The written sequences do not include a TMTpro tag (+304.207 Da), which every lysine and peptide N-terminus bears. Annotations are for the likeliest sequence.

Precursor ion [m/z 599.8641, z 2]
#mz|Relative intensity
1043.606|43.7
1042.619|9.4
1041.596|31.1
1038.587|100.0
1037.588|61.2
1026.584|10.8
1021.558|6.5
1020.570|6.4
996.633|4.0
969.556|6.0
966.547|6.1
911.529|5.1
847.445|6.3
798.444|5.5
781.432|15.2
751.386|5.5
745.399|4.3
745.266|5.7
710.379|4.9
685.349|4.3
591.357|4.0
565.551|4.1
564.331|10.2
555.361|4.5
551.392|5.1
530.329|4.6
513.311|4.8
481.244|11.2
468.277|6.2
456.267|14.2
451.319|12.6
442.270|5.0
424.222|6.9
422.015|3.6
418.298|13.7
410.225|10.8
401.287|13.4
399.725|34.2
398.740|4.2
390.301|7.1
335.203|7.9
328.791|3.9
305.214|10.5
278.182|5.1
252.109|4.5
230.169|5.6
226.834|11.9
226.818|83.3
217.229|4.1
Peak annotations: 401.29 is y3 +LIR, 530.33 is y4 +E, 781.43 is y6 +HN, 418.30 is b1 +I, 555.36 is b2 +H, 798.44 is b4 +NE, 399.73 is b4^2, 911.53 is b5 +L, 456.27 is b5^2, 390.30 is a1, 591.36 is precursor-17^2, 305.21 is tag ion
Interpretation: IHNELIR (95%)
PTMs: only the fixed ones | Chemical formula: C47[13C]7H92N14[15N]2O14 | Precursor mass error: -1.5 ppm | Intensity explained: 20% | Cleavages seen: 5 of 6 | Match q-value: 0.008 | Source protein: Flp pilus assembly protein TadA (TadA, Q6MRH3) | Residues: 290-296 | Precursor neutral mass: 1197.714 Da

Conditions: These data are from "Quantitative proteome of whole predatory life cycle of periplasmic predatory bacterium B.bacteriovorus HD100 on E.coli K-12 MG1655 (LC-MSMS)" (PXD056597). Species of origin: Bdellovibrio bacteriovorus HD100. Sample conditions: strain: HD100 and K-12 MG1655; material: cell pellet; genotype: wild type; medium: Ca/HEPES buffer. Digested with trypsin. The peptides were measured on Orbitrap Fusion Lumos.